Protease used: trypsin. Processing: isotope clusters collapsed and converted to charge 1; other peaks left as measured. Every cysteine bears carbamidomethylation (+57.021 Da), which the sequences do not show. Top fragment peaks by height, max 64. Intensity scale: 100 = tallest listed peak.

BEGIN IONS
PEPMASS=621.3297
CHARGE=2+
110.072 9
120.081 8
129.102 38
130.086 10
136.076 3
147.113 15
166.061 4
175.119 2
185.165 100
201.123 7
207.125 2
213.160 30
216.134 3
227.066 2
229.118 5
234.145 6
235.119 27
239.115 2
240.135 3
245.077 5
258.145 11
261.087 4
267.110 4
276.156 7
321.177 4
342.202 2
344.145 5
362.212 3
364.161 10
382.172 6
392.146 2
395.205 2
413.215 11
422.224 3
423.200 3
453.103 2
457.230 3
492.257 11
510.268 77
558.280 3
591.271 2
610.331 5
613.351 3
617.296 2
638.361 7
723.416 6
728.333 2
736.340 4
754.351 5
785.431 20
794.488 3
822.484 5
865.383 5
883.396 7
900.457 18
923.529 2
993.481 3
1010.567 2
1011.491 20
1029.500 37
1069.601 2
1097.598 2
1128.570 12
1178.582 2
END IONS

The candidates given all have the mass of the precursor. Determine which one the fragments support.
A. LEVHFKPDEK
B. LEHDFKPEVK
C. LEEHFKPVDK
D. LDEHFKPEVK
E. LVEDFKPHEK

Option E: LVEDFKPHEK.

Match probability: 0.99
Fragment assignments:
147.113: y1
276.156: y2
413.215: y3
510.268: y4
638.361: y5
785.431: y6
900.457: y7
1029.500: y8
1128.570: y9
213.160: b2
342.202: b3
457.230: b4
129.102: y1-H2O
130.086: y1-NH3
258.145: y2-H2O
395.205: y3-H2O
492.257: y4-H2O
1011.491: y8-H2O
185.165: a2
201.123: internal VE-CO
207.125: internal PH-CO
227.066: internal ED-H2O
229.118: internal VE
235.119: internal PH
239.115: internal HE-CO
245.077: internal ED
267.110: internal HE
344.145: internal VED
364.161: internal PHE
392.146: internal EDF
110.072: imm H
120.081: imm F